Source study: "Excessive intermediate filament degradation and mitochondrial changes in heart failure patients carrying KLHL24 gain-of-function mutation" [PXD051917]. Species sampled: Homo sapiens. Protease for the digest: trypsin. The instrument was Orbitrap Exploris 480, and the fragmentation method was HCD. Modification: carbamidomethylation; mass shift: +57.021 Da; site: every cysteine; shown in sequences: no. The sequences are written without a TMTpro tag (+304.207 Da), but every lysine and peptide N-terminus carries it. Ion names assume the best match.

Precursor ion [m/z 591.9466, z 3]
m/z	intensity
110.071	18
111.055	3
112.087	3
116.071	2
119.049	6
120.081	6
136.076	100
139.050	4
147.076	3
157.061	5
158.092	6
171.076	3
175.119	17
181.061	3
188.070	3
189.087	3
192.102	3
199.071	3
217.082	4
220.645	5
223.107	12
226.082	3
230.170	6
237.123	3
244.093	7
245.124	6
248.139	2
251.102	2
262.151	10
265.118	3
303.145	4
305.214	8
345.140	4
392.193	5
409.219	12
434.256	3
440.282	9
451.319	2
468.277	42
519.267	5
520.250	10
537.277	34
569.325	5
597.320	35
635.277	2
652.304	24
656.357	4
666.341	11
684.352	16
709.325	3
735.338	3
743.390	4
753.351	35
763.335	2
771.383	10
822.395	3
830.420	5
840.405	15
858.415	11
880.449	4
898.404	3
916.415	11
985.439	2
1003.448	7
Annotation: immonium Y = 136.076, b_1 = 468.277, y_6 = 753.351, b_2 = 597.320, y_4 = 537.277, y_5 = 652.304, y_1 = 175.119, b_3 = 684.352, b_5-H2O = 840.405, y_3 = 409.219, int. SY-CO = 223.107, b_3-H2O = 666.341, b_5 = 858.415, y_7 = 916.415, y_2 = 262.151, b_4 = 771.383, y_4-NH3 = 520.250, a_1 = 440.282, whole tag = 305.214, int. DQ = 244.093, y_8 = 1003.448, y_2-NH3 = 245.124, immonium F = 120.081, y_1-NH3 = 158.092, a_5 = 830.420, a_2 = 569.325, y_4-H2O = 519.267, y_3-NH3 = 392.193, a_3 = 656.357, a_4 = 743.390, int. ES = 217.082, int. TDQ = 345.140, y_7-H2O = 898.404, int. YT-CO = 237.123, int. ES-H2O = 199.071, int. YT = 265.118, y_6-H2O = 735.338, immonium R-NH3 = 112.087, int. ES-CO = 189.087, y_5-NH3 = 635.277, y_8-H2O = 985.439, int. SY = 251.102
Rank 1: YESSSYTDQFSR
Confidence: very strong, 99%
PTMs: only the fixed ones
Molecular formula: C71[13C]7H113N17[15N]2O28
Calculated monoisotopic mass: 1772.8178 Da
Bond coverage: 11 of 11
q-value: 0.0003
Taxon: Homo sapiens
Measured neutral mass: 1772.818 Da